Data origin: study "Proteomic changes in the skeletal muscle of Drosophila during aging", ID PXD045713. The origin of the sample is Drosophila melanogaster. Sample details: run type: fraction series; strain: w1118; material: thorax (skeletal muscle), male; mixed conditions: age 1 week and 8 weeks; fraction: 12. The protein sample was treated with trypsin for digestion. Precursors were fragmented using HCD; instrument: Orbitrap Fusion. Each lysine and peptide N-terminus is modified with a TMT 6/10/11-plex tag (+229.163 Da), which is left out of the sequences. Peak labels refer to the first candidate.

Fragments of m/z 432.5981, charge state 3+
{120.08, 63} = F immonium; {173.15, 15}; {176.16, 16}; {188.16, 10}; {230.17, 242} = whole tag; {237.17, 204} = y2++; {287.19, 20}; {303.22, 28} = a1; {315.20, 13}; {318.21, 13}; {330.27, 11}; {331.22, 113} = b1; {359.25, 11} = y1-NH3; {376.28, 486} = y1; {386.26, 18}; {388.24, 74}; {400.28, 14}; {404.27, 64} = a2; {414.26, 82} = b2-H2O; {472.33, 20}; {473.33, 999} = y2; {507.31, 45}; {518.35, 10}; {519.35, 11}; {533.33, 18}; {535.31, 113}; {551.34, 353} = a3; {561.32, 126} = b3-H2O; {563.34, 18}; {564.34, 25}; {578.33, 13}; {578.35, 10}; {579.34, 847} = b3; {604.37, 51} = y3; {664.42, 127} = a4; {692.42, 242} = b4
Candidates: {"TTFIMPK": 0.98}
PTMs: only the fixed ones
Formula: C55[13C]8H104N10[15N]2O14S
Monoisotopic mass: 1294.7725 Da
Bonds covered: 5 of 6
From protein: Bent, isoform F (bt, D1YSG0)
Protein's organism: Drosophila melanogaster
Order not shown by the fragments: T2-F3